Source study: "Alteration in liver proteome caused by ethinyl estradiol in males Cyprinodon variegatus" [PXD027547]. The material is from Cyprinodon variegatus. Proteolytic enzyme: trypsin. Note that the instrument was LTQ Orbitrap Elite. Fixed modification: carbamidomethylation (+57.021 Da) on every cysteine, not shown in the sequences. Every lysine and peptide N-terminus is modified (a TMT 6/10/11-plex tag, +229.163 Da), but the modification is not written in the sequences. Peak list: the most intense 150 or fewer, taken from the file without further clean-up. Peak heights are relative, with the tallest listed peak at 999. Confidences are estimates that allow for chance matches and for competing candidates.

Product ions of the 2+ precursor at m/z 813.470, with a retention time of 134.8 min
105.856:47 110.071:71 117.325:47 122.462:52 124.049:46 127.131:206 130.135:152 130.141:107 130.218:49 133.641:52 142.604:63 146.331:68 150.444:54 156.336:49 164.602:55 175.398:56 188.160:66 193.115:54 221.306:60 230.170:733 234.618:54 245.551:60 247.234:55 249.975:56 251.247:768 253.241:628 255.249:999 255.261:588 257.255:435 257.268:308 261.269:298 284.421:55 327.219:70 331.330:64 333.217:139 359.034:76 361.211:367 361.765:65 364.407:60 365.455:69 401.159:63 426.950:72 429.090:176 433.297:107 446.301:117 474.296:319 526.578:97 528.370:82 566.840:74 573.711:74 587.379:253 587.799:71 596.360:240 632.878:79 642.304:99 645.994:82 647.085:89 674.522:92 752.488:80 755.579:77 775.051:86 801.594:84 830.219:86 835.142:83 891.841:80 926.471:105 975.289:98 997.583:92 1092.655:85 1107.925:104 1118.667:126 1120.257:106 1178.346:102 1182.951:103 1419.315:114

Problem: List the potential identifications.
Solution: MLLLSQDYGK
ID confidence: very high
Could also be: none

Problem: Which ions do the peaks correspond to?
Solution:
| m/z | ion |
|---|---|
| 433.297 | y2 |
| 596.360 | y3 |
| 926.471 | y6 |
| 361.211 | b1 |
| 474.296 | b2 |
| 587.379 | b3 |
| 333.217 | a1 |
| 446.301 | a2 |
| 230.170 | intact tag |
| 127.131 | reporter ion |
| 130.135 | reporter ion |
| 130.141 | reporter ion |

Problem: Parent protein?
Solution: Spectrin beta, non-erythrocytic 1 (A0A3Q2FLU7), residues 426 to 435 (other genes whose proteins hold it: 1).

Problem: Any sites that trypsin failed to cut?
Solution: There are none.

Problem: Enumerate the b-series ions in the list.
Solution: b1, b2 and b3.